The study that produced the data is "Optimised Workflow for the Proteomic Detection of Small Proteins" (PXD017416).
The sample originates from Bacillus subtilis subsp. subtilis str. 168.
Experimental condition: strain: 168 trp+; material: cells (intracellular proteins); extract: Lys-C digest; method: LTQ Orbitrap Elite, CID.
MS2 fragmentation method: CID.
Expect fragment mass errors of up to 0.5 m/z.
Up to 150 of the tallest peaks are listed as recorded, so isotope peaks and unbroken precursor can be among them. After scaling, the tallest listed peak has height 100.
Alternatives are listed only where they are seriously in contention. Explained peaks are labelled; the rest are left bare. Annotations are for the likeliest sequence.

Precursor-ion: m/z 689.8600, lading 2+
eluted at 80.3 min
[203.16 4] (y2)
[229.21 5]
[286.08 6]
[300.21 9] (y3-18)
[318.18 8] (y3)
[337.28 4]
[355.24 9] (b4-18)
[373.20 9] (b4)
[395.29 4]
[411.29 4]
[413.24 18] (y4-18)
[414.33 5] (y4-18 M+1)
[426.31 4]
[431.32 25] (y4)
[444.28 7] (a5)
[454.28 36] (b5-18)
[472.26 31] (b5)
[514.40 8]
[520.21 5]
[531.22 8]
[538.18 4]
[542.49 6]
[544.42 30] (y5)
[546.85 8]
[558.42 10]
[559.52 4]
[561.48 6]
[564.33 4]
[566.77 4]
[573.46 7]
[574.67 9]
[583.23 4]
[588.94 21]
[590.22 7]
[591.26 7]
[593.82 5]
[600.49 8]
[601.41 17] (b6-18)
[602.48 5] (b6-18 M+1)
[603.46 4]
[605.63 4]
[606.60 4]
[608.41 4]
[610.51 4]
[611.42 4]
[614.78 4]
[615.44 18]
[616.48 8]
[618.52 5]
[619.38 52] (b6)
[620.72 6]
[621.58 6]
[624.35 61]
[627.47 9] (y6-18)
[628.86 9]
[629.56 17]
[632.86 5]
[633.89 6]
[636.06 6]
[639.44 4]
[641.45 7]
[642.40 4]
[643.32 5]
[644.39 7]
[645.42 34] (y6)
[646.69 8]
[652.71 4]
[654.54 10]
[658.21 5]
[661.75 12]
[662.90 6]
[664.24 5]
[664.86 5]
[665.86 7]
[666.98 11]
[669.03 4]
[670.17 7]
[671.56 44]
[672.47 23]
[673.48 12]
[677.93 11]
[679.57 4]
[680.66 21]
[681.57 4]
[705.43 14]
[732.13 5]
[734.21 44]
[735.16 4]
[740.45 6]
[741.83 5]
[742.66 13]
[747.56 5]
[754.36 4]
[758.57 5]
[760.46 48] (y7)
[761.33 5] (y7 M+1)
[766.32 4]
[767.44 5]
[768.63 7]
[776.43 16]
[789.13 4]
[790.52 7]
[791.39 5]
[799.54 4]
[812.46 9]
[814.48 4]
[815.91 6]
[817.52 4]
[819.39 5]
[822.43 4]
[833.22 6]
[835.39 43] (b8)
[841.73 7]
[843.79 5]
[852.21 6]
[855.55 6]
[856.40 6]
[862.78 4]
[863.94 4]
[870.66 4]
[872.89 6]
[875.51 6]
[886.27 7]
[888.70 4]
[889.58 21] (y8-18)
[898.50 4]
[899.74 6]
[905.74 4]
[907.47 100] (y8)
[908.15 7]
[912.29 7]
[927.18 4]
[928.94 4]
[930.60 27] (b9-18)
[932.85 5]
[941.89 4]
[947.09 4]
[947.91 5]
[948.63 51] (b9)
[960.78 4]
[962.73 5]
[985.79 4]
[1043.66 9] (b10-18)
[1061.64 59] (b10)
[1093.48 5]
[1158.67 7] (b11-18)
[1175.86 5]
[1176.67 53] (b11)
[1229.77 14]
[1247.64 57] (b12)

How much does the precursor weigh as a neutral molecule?
1377.705 Da, calculated as (m/z − 1.00728) × 2.

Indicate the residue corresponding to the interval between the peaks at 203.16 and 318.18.
The spacing of 115.02 matches aspartate (D), whose residue mass is 115.03.

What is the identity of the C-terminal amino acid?
Residue: leucine or isoleucine (L/I).

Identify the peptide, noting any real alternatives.
AVDSVFDTILDAL, probability 0.99

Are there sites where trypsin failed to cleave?
Missed sites: 0.

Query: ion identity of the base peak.
m/z 907.47 represents y8, namely the last 8 residues (FDTILDAL), charge 1+.

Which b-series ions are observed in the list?
b4, b5, b6, b8, b9, b10, b11 and b12.

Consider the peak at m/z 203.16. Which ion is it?
The signal at m/z 203.16 corresponds to y2, namely the last 2 residues (AL), charge 1+.